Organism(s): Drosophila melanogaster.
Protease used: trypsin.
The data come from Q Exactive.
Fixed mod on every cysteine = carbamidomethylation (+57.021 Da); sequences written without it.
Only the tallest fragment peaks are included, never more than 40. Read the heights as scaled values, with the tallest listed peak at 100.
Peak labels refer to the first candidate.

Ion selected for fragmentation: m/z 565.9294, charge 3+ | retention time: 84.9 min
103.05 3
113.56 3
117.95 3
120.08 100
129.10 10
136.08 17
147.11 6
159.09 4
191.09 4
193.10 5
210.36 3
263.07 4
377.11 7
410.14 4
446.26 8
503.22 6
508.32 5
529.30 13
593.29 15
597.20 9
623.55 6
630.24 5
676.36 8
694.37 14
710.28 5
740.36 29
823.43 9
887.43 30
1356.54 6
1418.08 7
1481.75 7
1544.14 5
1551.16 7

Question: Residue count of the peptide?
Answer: The peptide is 14 residues long.

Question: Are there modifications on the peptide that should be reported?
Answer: Yes, it carries oxidation on M4 and oxidation on M10.

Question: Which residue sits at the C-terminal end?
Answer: Lysine (K).

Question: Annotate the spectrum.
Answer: [(147.11, "y1 +K"), (446.26, "y4 +DAL"), (593.29, "y5 +M(ox)"), (740.36, "y6 +F"), (887.43, "y7 +F"), (597.20, "b5"), (710.28, "b6 +L"), (129.10, "y1-H2O"), (529.30, "y5-CH4SO"), (676.36, "y6-CH4SO"), (823.43, "y7-CH4SO"), (193.10, "a2"), (263.07, "M(ox)D internal"), (377.11, "NM(ox)D internal"), (410.14, "FM(ox)D internal"), (120.08, "imm. F"), (136.08, "imm. Y")]

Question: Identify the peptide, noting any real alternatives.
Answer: GYNM(ox)DLVFFM(ox)DALK (0.99)

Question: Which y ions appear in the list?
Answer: y1, y4, y5, y6 and y7.